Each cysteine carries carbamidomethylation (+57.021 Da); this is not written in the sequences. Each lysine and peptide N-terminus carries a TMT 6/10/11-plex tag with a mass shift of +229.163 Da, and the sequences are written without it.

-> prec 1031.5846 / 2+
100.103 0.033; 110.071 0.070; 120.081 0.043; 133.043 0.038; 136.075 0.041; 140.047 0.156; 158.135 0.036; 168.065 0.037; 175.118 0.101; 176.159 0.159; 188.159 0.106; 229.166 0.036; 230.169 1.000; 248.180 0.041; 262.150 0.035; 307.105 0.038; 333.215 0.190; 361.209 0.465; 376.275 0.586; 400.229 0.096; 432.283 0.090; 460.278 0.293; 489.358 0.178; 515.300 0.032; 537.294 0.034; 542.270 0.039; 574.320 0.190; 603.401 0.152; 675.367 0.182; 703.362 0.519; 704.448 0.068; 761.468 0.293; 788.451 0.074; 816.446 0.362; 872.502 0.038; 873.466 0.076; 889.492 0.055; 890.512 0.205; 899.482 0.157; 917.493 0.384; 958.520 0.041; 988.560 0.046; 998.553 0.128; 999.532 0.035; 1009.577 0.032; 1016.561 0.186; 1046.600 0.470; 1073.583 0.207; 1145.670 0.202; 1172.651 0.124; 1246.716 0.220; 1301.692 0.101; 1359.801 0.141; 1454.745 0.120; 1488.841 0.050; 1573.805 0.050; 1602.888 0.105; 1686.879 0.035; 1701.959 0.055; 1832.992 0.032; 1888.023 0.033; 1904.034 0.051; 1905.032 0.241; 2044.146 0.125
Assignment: MVNELTVGVEGTNIK
Certainty: 0.99
Monoisotopic mass: 2061.1546 Da
Mass error: +0.0 ppm
Cleavages seen: 14 of 14
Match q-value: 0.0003
Protein: Phosphotriesterase-related protein (v1g177083, A7RFA1)
Observed mass: 2061.155 Da
Stretches of unproven order: none
Fragment ions:
mz,ion
230.169,whole tag
333.215,a1
361.209,b1
376.275,y1
432.283,a2
460.278,b2
489.358,y2
574.320,b3
603.401,y3
675.367,a4
703.362,b4
704.448,y4
761.468,y5
788.451,a5
816.446,b5
872.502,y6-H2O
890.512,y6
899.482,b6-H2O
917.493,b6
998.553,b7-H2O
999.532,b7-NH3
1016.561,b7
1046.600,y8
1073.583,b8
1145.670,y9
1172.651,b9
1246.716,y10
1301.692,b10
1359.801,y11
1488.841,y12
1573.805,b13
1602.888,y13
1686.879,b14
1701.959,y14

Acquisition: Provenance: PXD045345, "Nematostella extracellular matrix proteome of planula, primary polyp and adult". In terms of species, the sample is from Nematostella vectensis. Conditions of this sample: material: decellularized mesoglea (extracellular matrix). The protease here was trypsin. Note that the instrument was Q Exactive.